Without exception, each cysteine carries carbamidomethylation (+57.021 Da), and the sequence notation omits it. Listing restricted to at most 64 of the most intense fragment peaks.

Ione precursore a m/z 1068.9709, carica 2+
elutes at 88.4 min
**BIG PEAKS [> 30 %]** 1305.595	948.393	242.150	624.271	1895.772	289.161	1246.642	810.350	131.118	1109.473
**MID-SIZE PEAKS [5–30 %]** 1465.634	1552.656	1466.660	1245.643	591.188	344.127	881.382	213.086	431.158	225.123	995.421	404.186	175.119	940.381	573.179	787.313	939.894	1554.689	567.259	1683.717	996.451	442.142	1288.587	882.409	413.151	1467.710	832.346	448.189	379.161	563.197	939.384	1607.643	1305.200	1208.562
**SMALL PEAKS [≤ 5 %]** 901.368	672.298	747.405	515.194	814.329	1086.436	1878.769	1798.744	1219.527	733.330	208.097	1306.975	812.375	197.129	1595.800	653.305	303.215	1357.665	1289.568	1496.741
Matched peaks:
ion	m/z
y11	1305.595
y16^2	948.393
b2	242.150
y5	624.271
y16	1895.772
y2	289.161
y6	810.350
y9	1109.473
y12	1465.634
y13	1552.656
PDMSC internal	591.188
PDM internal	344.127
y7	881.382
PD internal	213.086
PDMS internal	431.158
b2-17	225.123
y8	995.421
y3	404.186
y1	175.119
y16-17^2	939.894
y4	567.259
y14	1683.717
y11-17	1288.587
b7	832.346
y16-18^2	939.384
y10	1208.562
b6	672.298
b7-18	814.329
y16-17	1878.769
y15	1798.744
y12^2	733.330
PV internal	197.129
y11^2	653.305
Best match: LQPDMSCPVNNAWGYDNR
Estimated confidence: 99%
Runners-up: none found
PTMs: only the fixed ones; Calculated monoisotopic mass: 2135.9153 Da; Error: +5.6 ppm; Explained intensity: 71%; Measured neutral mass: 2135.927 Da

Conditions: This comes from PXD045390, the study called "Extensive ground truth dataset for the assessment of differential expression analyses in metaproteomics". Protein cleavage by trypsin. Spectra were acquired by HCD fragmentation; the instrument was Orbitrap Exploris 480.